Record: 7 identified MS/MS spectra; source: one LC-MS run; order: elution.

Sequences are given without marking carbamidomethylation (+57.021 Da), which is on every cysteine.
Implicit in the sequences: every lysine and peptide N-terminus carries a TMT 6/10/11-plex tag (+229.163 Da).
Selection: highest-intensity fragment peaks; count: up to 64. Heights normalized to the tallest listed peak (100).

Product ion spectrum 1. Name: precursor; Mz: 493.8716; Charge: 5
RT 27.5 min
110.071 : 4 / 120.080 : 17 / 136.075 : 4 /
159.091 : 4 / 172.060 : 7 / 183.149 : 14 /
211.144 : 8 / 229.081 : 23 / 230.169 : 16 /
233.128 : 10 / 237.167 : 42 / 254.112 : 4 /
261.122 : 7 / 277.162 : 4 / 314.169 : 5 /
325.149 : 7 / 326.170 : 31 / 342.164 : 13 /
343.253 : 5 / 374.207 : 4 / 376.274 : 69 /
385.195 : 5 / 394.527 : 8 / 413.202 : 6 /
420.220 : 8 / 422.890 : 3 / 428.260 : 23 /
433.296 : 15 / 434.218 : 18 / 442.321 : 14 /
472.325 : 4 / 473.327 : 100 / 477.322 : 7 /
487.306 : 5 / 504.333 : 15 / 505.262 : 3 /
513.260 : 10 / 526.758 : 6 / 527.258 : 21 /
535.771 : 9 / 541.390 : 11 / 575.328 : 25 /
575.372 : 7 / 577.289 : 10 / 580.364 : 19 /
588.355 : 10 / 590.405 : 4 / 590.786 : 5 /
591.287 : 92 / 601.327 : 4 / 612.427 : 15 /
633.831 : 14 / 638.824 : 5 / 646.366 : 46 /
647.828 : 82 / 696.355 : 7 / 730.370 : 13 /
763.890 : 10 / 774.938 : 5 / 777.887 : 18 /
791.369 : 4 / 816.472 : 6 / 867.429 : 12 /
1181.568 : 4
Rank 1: AYHEHWQIPYLPLDPK, 0.99
Annotated peaks:
110.071 : 4 <Imm-H> / 120.080 : 17 <?> / 136.075 : 4 <Imm-Y> /
159.091 : 4 <Imm-W> / 172.060 : 7 <?> / 183.149 : 14 <int IP-CO> /
211.144 : 8 <int IP> / 229.081 : 23 <?> / 230.169 : 16 <whole tag> /
233.128 : 10 <int PY-CO> / 237.167 : 42 <y2++> / 254.112 : 4 <?> /
261.122 : 7 <int PY> / 277.162 : 4 <?> / 314.169 : 5 <?> /
325.149 : 7 <?> / 326.170 : 31 <int PLD> / 342.164 : 13 <?> /
343.253 : 5 <?> / 374.207 : 4 <int IPY> / 376.274 : 69 <y1> /
385.195 : 5 <?> / 394.527 : 8 <b7+++> / 413.202 : 6 <?> /
420.220 : 8 <?> / 422.890 : 3 <?> / 428.260 : 23 <?> /
433.296 : 15 <?> / 434.218 : 18 <b5++> / 442.321 : 14 <?> /
472.325 : 4 <?> / 473.327 : 100 <y2> / 477.322 : 7 <?> /
487.306 : 5 <?> / 504.333 : 15 <?> / 505.262 : 3 <?> /
513.260 : 10 <?> / 526.758 : 6 <?> / 527.258 : 21 <b6++> /
535.771 : 9 <?> / 541.390 : 11 <?> / 575.328 : 25 <?> /
575.372 : 7 <?> / 577.289 : 10 <?> / 580.364 : 19 <?> /
588.355 : 10 <y3> / 590.405 : 4 <?> / 590.786 : 5 <?> /
591.287 : 92 <b7++> / 601.327 : 4 <b3> / 612.427 : 15 <?> /
633.831 : 14 <?> / 638.824 : 5 <b8-H2O++> / 646.366 : 46 <?> /
647.828 : 82 <b8++> / 696.355 : 7 <b9++> / 730.370 : 13 <b4> /
763.890 : 10 <?> / 774.938 : 5 <?> / 777.887 : 18 <b10++> /
791.369 : 4 <?> / 816.472 : 6 <?> / 867.429 : 12 <b5> /
1181.568 : 4 <b7>

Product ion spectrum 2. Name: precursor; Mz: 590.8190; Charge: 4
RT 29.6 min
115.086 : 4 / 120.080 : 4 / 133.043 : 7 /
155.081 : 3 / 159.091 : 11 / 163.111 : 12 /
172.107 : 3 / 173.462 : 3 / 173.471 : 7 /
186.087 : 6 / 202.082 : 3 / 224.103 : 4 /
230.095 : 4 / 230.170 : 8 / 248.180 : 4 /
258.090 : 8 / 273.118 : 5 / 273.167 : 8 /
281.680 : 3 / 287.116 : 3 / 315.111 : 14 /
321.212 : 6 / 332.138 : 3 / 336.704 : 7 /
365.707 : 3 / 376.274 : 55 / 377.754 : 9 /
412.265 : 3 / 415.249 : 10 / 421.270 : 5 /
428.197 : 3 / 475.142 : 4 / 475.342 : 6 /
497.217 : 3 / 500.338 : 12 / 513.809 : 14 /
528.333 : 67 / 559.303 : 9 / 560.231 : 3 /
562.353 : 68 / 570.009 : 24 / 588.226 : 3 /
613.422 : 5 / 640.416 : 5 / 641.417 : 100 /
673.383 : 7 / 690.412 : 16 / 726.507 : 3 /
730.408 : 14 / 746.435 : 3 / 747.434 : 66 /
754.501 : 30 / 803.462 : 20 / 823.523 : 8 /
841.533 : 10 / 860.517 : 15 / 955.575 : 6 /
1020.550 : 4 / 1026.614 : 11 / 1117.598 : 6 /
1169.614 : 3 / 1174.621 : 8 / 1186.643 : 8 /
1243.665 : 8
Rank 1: AGGILLSNACGPCIGQWK, 0.99
Annotated peaks:
115.086 : 4 <?> / 120.080 : 4 <?> / 133.043 : 7 <Imm-C(cam)> /
155.081 : 3 <int GP> / 159.091 : 11 <Imm-W> / 163.111 : 12 <?> /
172.107 : 3 <?> / 173.462 : 3 <?> / 173.471 : 7 <?> /
186.087 : 6 <int NA> / 202.082 : 3 <int SN> / 224.103 : 4 <?> /
230.095 : 4 <int PC-CO> / 230.170 : 8 <whole tag> / 248.180 : 4 <?> /
258.090 : 8 <int PC> / 273.118 : 5 <int SNA> / 273.167 : 8 <y2-NH3++> /
281.680 : 3 <y2++> / 287.116 : 3 <?> / 315.111 : 14 <int CGP> /
321.212 : 6 <?> / 332.138 : 3 <?> / 336.704 : 7 <?> /
365.707 : 3 <y4-NH3++> / 376.274 : 55 <y1> / 377.754 : 9 <?> /
412.265 : 3 <?> / 415.249 : 10 <b3> / 421.270 : 5 <?> /
428.197 : 3 <int GPCI> / 475.142 : 4 <int CGPC> / 475.342 : 6 <?> /
497.217 : 3 <?> / 500.338 : 12 <a4> / 513.809 : 14 <?> /
528.333 : 67 <b4> / 559.303 : 9 <y7++> / 560.231 : 3 <?> /
562.353 : 68 <y2> / 570.009 : 24 <?> / 588.226 : 3 <?> /
613.422 : 5 <a5> / 640.416 : 5 <?> / 641.417 : 100 <b5> /
673.383 : 7 <y3-NH3> / 690.412 : 16 <y3> / 726.507 : 3 <a6> /
730.408 : 14 <y4-NH3> / 746.435 : 3 <?> / 747.434 : 66 <y4> /
754.501 : 30 <b6> / 803.462 : 20 <?> / 823.523 : 8 <b7-H2O> /
841.533 : 10 <b7> / 860.517 : 15 <y5> / 955.575 : 6 <b8> /
1020.550 : 4 <y6> / 1026.614 : 11 <b9> / 1117.598 : 6 <y7> /
1169.614 : 3 <b10-NH3> / 1174.621 : 8 <y8> / 1186.643 : 8 <b10> /
1243.665 : 8 <b11>

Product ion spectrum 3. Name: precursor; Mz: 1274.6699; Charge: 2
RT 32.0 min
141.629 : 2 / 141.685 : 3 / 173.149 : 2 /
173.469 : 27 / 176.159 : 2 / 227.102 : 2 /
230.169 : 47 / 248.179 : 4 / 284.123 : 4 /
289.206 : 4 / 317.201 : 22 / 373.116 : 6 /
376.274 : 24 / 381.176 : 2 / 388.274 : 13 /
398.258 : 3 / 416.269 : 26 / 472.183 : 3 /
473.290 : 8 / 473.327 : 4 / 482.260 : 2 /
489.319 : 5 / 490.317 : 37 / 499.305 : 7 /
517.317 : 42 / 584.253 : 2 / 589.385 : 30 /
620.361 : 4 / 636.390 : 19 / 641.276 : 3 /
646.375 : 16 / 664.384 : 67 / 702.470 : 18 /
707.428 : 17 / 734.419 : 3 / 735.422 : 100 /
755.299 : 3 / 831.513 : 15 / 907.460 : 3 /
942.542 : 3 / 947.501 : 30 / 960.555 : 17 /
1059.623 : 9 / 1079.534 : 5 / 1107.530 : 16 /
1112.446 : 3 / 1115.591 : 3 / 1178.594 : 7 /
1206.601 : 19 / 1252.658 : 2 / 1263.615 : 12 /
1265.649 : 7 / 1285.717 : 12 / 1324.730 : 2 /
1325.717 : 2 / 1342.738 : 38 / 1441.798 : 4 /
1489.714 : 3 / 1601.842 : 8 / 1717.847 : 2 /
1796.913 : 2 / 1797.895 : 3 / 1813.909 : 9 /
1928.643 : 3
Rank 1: SVTFAPDCVGPEVEEIVNK, 0.99
Annotated peaks:
141.629 : 2 <?> / 141.685 : 3 <?> / 173.149 : 2 <?> /
173.469 : 27 <?> / 176.159 : 2 <?> / 227.102 : 2 <int PE> /
230.169 : 47 <whole tag> / 248.179 : 4 <?> / 284.123 : 4 <int APD> /
289.206 : 4 <a1> / 317.201 : 22 <b1> / 373.116 : 6 <int PDC> /
376.274 : 24 <y1> / 381.176 : 2 <?> / 388.274 : 13 <a2> /
398.258 : 3 <b2-H2O> / 416.269 : 26 <b2> / 472.183 : 3 <int PDCV> /
473.290 : 8 <y2-NH3> / 473.327 : 4 <?> / 482.260 : 2 <?> /
489.319 : 5 <a3> / 490.317 : 37 <y2> / 499.305 : 7 <b3-H2O> /
517.317 : 42 <b3> / 584.253 : 2 <int PEVEE> / 589.385 : 30 <y3> /
620.361 : 4 <?> / 636.390 : 19 <a4> / 641.276 : 3 <?> /
646.375 : 16 <b4-H2O> / 664.384 : 67 <b4> / 702.470 : 18 <y4> /
707.428 : 17 <a5> / 734.419 : 3 <?> / 735.422 : 100 <b5> /
755.299 : 3 <?> / 831.513 : 15 <y5> / 907.460 : 3 <y14++> /
942.542 : 3 <y6-H2O> / 947.501 : 30 <b7> / 960.555 : 17 <y6> /
1059.623 : 9 <y7> / 1079.534 : 5 <a8> / 1107.530 : 16 <b8> /
1112.446 : 3 <?> / 1115.591 : 3 <?> / 1178.594 : 7 <?> /
1206.601 : 19 <b9> / 1252.658 : 2 <?> / 1263.615 : 12 <b10> /
1265.649 : 7 <?> / 1285.717 : 12 <y9> / 1324.730 : 2 <y10-H2O> /
1325.717 : 2 <y10-NH3> / 1342.738 : 38 <y10> / 1441.798 : 4 <y11> /
1489.714 : 3 <b12> / 1601.842 : 8 <y12> / 1717.847 : 2 <?> /
1796.913 : 2 <?> / 1797.895 : 3 <?> / 1813.909 : 9 <y14> /
1928.643 : 3 <?>

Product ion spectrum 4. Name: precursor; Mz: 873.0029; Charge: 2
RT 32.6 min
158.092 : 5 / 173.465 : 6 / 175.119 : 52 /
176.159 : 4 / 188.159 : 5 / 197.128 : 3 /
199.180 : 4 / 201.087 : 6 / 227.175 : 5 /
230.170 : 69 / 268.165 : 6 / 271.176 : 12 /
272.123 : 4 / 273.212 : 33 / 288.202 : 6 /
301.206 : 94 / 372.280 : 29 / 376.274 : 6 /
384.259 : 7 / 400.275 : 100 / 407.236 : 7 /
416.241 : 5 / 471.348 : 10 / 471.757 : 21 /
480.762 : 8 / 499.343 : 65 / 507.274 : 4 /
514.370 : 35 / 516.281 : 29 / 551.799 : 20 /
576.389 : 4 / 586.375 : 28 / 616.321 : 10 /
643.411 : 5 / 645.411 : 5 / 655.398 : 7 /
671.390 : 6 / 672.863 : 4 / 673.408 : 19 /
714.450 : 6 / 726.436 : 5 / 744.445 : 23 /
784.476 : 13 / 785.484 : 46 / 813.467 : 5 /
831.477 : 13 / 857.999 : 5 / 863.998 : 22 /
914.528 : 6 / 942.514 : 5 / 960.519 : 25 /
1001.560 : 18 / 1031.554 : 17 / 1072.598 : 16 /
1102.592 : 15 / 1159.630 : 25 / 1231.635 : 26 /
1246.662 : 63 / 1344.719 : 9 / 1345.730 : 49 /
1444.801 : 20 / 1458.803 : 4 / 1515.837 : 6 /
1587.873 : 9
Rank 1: AVVSSASEAAELLLR, 0.99
Annotated peaks:
158.092 : 5 <y1-NH3> / 173.465 : 6 <?> / 175.119 : 52 <y1> /
176.159 : 4 <?> / 188.159 : 5 <?> / 197.128 : 3 <?> /
199.180 : 4 <int LL-CO> / 201.087 : 6 <int EA> / 227.175 : 5 <int LL> /
230.170 : 69 <whole tag> / 268.165 : 6 <?> / 271.176 : 12 <y2-NH3> /
272.123 : 4 <int EAA> / 273.212 : 33 <a1> / 288.202 : 6 <y2> /
301.206 : 94 <b1> / 372.280 : 29 <a2> / 376.274 : 6 <?> /
384.259 : 7 <y3-NH3> / 400.275 : 100 <b2> / 407.236 : 7 <?> /
416.241 : 5 <?> / 471.348 : 10 <a3> / 471.757 : 21 <?> /
480.762 : 8 <?> / 499.343 : 65 <b3> / 507.274 : 4 <?> /
514.370 : 35 <y4> / 516.281 : 29 <?> / 551.799 : 20 <?> /
576.389 : 4 <?> / 586.375 : 28 <b4> / 616.321 : 10 <?> /
643.411 : 5 <y5> / 645.411 : 5 <a5> / 655.398 : 7 <b5-H2O> /
671.390 : 6 <?> / 672.863 : 4 <?> / 673.408 : 19 <b5> /
714.450 : 6 <y6> / 726.436 : 5 <b6-H2O> / 744.445 : 23 <b6> /
784.476 : 13 <?> / 785.484 : 46 <y7> / 813.467 : 5 <b7-H2O> /
831.477 : 13 <b7> / 857.999 : 5 <?> / 863.998 : 22 <precursor-H2O++> /
914.528 : 6 <y8> / 942.514 : 5 <b8-H2O> / 960.519 : 25 <b8> /
1001.560 : 18 <y9> / 1031.554 : 17 <b9> / 1072.598 : 16 <y10> /
1102.592 : 15 <b10> / 1159.630 : 25 <y11> / 1231.635 : 26 <b11> /
1246.662 : 63 <y12> / 1344.719 : 9 <b12> / 1345.730 : 49 <y13> /
1444.801 : 20 <y14> / 1458.803 : 4 <?> / 1515.837 : 6 <?> /
1587.873 : 9 <?>

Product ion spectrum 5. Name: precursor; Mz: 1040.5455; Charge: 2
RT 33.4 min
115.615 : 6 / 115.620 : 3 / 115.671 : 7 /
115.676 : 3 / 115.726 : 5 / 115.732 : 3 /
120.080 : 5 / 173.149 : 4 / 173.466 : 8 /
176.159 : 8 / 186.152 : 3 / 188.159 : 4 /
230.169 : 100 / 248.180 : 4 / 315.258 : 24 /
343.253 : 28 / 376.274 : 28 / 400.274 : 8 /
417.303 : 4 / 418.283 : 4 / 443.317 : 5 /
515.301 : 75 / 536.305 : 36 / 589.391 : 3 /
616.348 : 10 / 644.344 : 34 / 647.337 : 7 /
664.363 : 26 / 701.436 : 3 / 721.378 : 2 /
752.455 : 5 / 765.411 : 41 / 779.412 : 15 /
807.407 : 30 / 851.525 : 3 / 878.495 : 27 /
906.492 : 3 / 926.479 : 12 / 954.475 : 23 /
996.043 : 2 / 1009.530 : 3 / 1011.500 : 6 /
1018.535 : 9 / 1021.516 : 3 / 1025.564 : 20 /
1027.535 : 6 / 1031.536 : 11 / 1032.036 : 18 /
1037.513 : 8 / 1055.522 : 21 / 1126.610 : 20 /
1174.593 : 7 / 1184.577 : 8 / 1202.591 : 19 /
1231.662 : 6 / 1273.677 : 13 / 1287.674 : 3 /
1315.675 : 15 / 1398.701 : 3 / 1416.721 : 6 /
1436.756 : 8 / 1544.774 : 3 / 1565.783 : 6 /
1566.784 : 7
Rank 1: IGDEYFTFLTQCK, 0.99
Annotated peaks:
115.615 : 6 <?> / 115.620 : 3 <?> / 115.671 : 7 <?> /
115.676 : 3 <?> / 115.726 : 5 <?> / 115.732 : 3 <?> /
120.080 : 5 <Imm-F> / 173.149 : 4 <?> / 173.466 : 8 <?> /
176.159 : 8 <?> / 186.152 : 3 <?> / 188.159 : 4 <?> /
230.169 : 100 <whole tag> / 248.180 : 4 <?> / 315.258 : 24 <a1> /
343.253 : 28 <b1> / 376.274 : 28 <y1> / 400.274 : 8 <b2> /
417.303 : 4 <?> / 418.283 : 4 <?> / 443.317 : 5 <?> /
515.301 : 75 <b3> / 536.305 : 36 <y2> / 589.391 : 3 <?> /
616.348 : 10 <a4> / 644.344 : 34 <b4> / 647.337 : 7 <y3-NH3> /
664.363 : 26 <y3> / 701.436 : 3 <?> / 721.378 : 2 <?> /
752.455 : 5 <?> / 765.411 : 41 <y4> / 779.412 : 15 <a5> /
807.407 : 30 <b5> / 851.525 : 3 <?> / 878.495 : 27 <y5> /
906.492 : 3 <?> / 926.479 : 12 <a6> / 954.475 : 23 <b6> /
996.043 : 2 <?> / 1009.530 : 3 <?> / 1011.500 : 6 <?> /
1018.535 : 9 <?> / 1021.516 : 3 <?> / 1025.564 : 20 <y6> /
1027.535 : 6 <?> / 1031.536 : 11 <precursor-H2O++> / 1032.036 : 18 <precursor-NH3++> /
1037.513 : 8 <b7-H2O> / 1055.522 : 21 <b7> / 1126.610 : 20 <y7> /
1174.593 : 7 <a8> / 1184.577 : 8 <b8-H2O> / 1202.591 : 19 <b8> /
1231.662 : 6 <?> / 1273.677 : 13 <y8> / 1287.674 : 3 <a9> /
1315.675 : 15 <b9> / 1398.701 : 3 <b10-H2O> / 1416.721 : 6 <b10> /
1436.756 : 8 <?> / 1544.774 : 3 <b11> / 1565.783 : 6 <y10> /
1566.784 : 7 <y10 M+1>

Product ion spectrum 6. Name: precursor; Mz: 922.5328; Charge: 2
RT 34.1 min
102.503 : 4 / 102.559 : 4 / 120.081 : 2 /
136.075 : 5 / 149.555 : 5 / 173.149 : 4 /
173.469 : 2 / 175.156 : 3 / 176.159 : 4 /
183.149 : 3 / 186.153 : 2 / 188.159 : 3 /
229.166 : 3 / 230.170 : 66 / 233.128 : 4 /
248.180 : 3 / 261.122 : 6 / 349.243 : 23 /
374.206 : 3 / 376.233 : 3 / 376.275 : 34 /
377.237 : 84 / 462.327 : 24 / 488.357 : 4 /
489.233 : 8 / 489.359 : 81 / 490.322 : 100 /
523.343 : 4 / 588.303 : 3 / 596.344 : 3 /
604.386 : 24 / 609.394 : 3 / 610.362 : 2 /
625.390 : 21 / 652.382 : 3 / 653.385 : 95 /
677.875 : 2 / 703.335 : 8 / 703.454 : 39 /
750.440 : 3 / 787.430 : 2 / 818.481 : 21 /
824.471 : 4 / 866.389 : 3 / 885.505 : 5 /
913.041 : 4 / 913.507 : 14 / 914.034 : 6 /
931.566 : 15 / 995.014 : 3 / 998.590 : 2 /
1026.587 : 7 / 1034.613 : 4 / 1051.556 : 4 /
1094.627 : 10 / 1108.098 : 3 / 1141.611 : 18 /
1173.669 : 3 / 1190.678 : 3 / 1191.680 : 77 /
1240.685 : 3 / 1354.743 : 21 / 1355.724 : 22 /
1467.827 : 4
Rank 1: FIYPYLDVDLK, 0.99
Annotated peaks:
102.503 : 4 <?> / 102.559 : 4 <?> / 120.081 : 2 <Imm-F> /
136.075 : 5 <Imm-Y> / 149.555 : 5 <?> / 173.149 : 4 <?> /
173.469 : 2 <?> / 175.156 : 3 <?> / 176.159 : 4 <?> /
183.149 : 3 <?> / 186.153 : 2 <?> / 188.159 : 3 <?> /
229.166 : 3 <?> / 230.170 : 66 <whole tag> / 233.128 : 4 <int YP-CO> /
248.180 : 3 <?> / 261.122 : 6 <int YP> / 349.243 : 23 <a1> /
374.206 : 3 <int IYP> / 376.233 : 3 <?> / 376.275 : 34 <y1> /
377.237 : 84 <b1> / 462.327 : 24 <a2> / 488.357 : 4 <?> /
489.233 : 8 <int PYLD> / 489.359 : 81 <y2> / 490.322 : 100 <b2> /
523.343 : 4 <?> / 588.303 : 3 <int PYLDV> / 596.344 : 3 <y8++> /
604.386 : 24 <y3> / 609.394 : 3 <?> / 610.362 : 2 <?> /
625.390 : 21 <a3> / 652.382 : 3 <?> / 653.385 : 95 <b3> /
677.875 : 2 <y9++> / 703.335 : 8 <?> / 703.454 : 39 <y4> /
750.440 : 3 <b4> / 787.430 : 2 <?> / 818.481 : 21 <y5> /
824.471 : 4 <?> / 866.389 : 3 <?> / 885.505 : 5 <a5> /
913.041 : 4 <?> / 913.507 : 14 <b5> / 914.034 : 6 <?> /
931.566 : 15 <y6> / 995.014 : 3 <?> / 998.590 : 2 <a6> /
1026.587 : 7 <b6> / 1034.613 : 4 <?> / 1051.556 : 4 <?> /
1094.627 : 10 <y7> / 1108.098 : 3 <?> / 1141.611 : 18 <b7> /
1173.669 : 3 <y8-H2O> / 1190.678 : 3 <?> / 1191.680 : 77 <y8> /
1240.685 : 3 <b8> / 1354.743 : 21 <y9> / 1355.724 : 22 <?> /
1467.827 : 4 <y10>

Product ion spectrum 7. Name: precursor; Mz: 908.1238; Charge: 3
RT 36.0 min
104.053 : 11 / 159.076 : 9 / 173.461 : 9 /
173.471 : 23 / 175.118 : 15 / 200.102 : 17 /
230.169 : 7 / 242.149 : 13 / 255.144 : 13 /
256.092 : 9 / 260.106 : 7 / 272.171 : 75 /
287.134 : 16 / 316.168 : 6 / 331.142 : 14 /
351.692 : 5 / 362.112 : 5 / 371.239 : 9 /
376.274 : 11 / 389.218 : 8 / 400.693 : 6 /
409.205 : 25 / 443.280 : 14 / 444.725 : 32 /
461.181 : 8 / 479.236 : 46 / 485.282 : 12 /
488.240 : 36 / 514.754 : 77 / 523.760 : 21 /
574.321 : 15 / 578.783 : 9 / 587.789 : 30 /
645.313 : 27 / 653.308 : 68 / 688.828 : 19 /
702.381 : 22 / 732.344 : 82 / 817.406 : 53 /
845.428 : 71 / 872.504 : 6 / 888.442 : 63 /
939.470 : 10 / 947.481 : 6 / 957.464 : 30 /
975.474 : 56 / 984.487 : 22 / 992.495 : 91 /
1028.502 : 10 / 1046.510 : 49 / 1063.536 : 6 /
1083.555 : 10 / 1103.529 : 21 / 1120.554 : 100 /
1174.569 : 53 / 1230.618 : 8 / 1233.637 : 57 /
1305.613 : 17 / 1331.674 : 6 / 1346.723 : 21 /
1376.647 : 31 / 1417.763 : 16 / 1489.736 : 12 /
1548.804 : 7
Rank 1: VNMQDASAQMALLQFISCNVPR, 0.99
Annotated peaks:
104.053 : 11 <Imm-M> / 159.076 : 9 <int AS> / 173.461 : 9 <?> /
173.471 : 23 <?> / 175.118 : 15 <y1> / 200.102 : 17 <int AQ> /
230.169 : 7 <whole tag> / 242.149 : 13 <int LQ> / 255.144 : 13 <y2-NH3> /
256.092 : 9 <?> / 260.106 : 7 <int MQ> / 272.171 : 75 <y2> /
287.134 : 16 <int SAQ> / 316.168 : 6 <int MAL> / 331.142 : 14 <int AQM> /
351.692 : 5 <?> / 362.112 : 5 <int SCN> / 371.239 : 9 <y3> /
376.274 : 11 <?> / 389.218 : 8 <int LQF> / 400.693 : 6 <?> /
409.205 : 25 <?> / 443.280 : 14 <b2> / 444.725 : 32 <?> /
461.181 : 8 <int SCNV> / 479.236 : 46 <?> / 485.282 : 12 <y4> /
488.240 : 36 <y8-NH3++> / 514.754 : 77 <?> / 523.760 : 21 <?> /
574.321 : 15 <b3> / 578.783 : 9 <?> / 587.789 : 30 <?> /
645.313 : 27 <y5> / 653.308 : 68 <?> / 688.828 : 19 <?> /
702.381 : 22 <b4> / 732.344 : 82 <y6> / 817.406 : 53 <b5> /
845.428 : 71 <y7> / 872.504 : 6 <?> / 888.442 : 63 <b6> /
939.470 : 10 <?> / 947.481 : 6 <a7> / 957.464 : 30 <b7-H2O> /
975.474 : 56 <b7> / 984.487 : 22 <?> / 992.495 : 91 <y8> /
1028.502 : 10 <b8-H2O> / 1046.510 : 49 <b8> / 1063.536 : 6 <?> /
1083.555 : 10 <?> / 1103.529 : 21 <y9-NH3> / 1120.554 : 100 <y9> /
1174.569 : 53 <b9> / 1230.618 : 8 <?> / 1233.637 : 57 <y10> /
1305.613 : 17 <b10> / 1331.674 : 6 <?> / 1346.723 : 21 <y11> /
1376.647 : 31 <b11> / 1417.763 : 16 <y12> / 1489.736 : 12 <b12> /
1548.804 : 7 <y13>

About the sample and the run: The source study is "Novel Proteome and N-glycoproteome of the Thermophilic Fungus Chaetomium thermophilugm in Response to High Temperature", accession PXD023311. Derived from Thermochaetoides thermophila. The sample: strain: CGMCC 3.17990; material: mycelium; medium: CCM medium; time: 3 days growth; temperature: 30, 50 and 55 °C mixed in one TMT set; fraction: 12. The protease used was trypsin. MS instrument: Q Exactive Plus | fragmentation: HCD.